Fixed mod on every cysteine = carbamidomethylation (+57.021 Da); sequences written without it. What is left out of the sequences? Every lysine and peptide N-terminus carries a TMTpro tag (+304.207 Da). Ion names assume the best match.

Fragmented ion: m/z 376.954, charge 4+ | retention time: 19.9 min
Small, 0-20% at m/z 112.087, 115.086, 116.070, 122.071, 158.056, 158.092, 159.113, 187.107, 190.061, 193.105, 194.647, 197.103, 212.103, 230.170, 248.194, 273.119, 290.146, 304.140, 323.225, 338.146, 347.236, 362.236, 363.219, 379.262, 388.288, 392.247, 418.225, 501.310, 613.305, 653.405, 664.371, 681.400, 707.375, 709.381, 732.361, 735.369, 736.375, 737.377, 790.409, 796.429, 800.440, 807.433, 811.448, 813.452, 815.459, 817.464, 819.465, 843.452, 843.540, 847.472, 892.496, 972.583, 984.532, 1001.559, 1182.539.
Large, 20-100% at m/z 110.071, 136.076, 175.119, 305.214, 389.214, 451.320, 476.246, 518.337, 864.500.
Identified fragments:
* 175.119 = y1
* 290.146 = y2
* 389.214 = y3
* 476.246 = y4
* 613.305 = y5
* 362.236 = b1
* 518.337 = b2
* 681.400 = b3
* 892.496 = b5
* 158.092 = y1-NH3
* 273.119 = y2-NH3
* 501.310 = b2-NH3
* 664.371 = b3-NH3
* 653.405 = a3
* 864.500 = a5
* 159.113 = internal-SV-CO
* 187.107 = internal-SV
* 212.103 = internal-PN
* 110.071 = immonium H
* 112.087 = immonium R-NH3
* 136.076 = immonium Y
* 305.214 = whole tag
Peptide call: GRYPNHSVDR - 99%
Mods: only the fixed ones
Calculated mass: 1503.7867 Da
Bond coverage: 8 of 9
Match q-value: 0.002
Protein: Scaffold attachment factor B1 (Safb, D3YXK2)
Observed mass: 1503.787 Da
Order not fixed by the main ion series: P4-N5

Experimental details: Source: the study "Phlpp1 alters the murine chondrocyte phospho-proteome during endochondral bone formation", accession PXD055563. The sample was prepared from Mus musculus. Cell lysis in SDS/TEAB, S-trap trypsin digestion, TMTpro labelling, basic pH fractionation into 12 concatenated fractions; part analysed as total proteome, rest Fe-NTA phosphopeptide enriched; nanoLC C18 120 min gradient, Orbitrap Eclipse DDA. Experimental condition: material: chondrocytes; extract: total protein (unenriched); fraction: 07. The digesting enzyme was trypsin.